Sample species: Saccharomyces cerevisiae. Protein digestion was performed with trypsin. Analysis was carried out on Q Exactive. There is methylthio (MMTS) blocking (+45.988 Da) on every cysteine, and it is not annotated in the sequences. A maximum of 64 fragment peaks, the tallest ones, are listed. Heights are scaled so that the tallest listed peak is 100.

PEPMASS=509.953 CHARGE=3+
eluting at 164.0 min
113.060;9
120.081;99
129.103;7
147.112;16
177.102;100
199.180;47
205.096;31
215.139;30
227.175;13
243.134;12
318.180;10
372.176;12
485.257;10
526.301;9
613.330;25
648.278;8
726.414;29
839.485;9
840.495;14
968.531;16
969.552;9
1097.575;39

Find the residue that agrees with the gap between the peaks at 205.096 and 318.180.
The peaks are 113.084 apart, matching leucine or isoleucine (L/I) with residue mass 113.084.

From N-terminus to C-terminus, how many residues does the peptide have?
13 residues long.

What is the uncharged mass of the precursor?
Neutral mass: 1526.837 Da; formula: (m/z − 1.00728) × 3.

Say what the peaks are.
y1	147.11
y4	526.30
y5	613.33
y6	726.41
y8	968.53
y9	1097.58
b2	205.10
b3	318.18
y1-H2O	129.10
a2	177.10
int(II-CO)	199.18
int(IE-CO)	215.14
int(II)	227.18
int(IE)	243.13
int(IEE)	372.18
int(IIEE)	485.26
imm. F	120.08

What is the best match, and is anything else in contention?
GFIIEELLSHIEK
Reliability: firm

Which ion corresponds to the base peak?
Ion: a2. m/z: 177.102. Corresponds to the first 2 residues (GF), charge 1+, minus CO.

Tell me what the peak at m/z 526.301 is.
m/z 526.301 is y4: the last 4 residues (HIEK), charge 1+.

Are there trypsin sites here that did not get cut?
No missed sites.

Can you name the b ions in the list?
b2 and b3.